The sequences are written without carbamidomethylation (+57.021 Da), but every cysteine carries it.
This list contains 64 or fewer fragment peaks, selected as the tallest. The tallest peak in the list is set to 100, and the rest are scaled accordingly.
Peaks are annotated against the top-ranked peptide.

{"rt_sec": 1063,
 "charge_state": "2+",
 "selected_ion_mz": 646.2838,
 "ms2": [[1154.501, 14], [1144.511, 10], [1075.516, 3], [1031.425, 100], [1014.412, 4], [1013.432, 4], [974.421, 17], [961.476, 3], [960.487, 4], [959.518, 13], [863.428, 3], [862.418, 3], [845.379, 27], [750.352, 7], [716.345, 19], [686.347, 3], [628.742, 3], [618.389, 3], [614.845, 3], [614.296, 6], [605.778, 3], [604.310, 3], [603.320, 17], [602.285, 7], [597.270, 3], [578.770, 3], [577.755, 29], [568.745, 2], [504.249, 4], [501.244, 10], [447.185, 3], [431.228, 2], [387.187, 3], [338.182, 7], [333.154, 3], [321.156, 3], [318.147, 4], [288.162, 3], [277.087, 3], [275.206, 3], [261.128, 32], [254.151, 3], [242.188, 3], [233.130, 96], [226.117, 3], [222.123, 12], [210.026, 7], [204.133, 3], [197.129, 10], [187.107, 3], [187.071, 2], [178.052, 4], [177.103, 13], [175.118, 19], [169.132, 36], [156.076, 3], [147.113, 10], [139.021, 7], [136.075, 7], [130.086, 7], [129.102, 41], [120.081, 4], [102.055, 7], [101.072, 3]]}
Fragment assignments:
y1 +R 175.12
y2 +Y 338.18
y3 +Y 501.24
y4 +T 602.29
y5 +N 716.35
y6 +E 845.38
y7 +E 974.42
y8 +G 1031.43
y9 +L 1144.51
b2 +M[Oxidation]L 261.13
b3 +G 318.15
b4 +E 447.19
y2-NH3 321.16
y8-H2O 1013.43
y8-NH3 1014.41
b2-CH4SO 197.13
b3-CH4SO 254.15
a2 233.13
int GE 187.07
Imm-E 102.06
Imm-Y 136.08
Peptide call: M[Oxidation]LGEENTYYR, high, 99%
Chemical formula: C55H82N14O20S | Error: -1.6 ppm | Intensity explained: 56% | Backbone bonds with an ion: 9 of 9 | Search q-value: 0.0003 | Organism: Bacillus subtilis | Order not fixed by the main ion series: none

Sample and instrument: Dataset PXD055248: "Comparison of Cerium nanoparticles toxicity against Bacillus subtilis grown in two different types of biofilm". The sample comes from Bacillus subtilis. Experimental condition: strain: NCIB3610. Protein digestion was performed with trypsin. The peptides were measured on Q Exactive.